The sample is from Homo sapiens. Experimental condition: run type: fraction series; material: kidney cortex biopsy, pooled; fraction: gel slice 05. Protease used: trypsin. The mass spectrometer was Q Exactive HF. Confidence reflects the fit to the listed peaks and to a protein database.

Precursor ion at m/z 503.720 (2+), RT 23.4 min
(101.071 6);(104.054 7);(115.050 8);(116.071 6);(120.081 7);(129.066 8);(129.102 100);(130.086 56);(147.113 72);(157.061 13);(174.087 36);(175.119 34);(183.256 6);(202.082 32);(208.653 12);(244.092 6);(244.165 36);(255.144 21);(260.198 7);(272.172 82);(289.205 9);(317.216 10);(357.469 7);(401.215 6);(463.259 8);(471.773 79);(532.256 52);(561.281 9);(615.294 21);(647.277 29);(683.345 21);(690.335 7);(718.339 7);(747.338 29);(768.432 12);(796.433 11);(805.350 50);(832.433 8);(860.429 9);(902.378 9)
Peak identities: 175.119 y1+, 272.172 y2+, 401.215 y3+, 532.256 y4+, 647.277 y5+, 805.350 y7+, 202.082 b2+, 255.144 y2-NH3+, 174.087 a2+, 104.054 M immonium
Leading candidate: NSGTDMEPR
Est. probability: 90%
Matched intensity: 37% | From protein: InaD-like protein (PATJ, Q8NI35) | Position in protein: 1667-1675 | Neutral mass: 1005.425 Da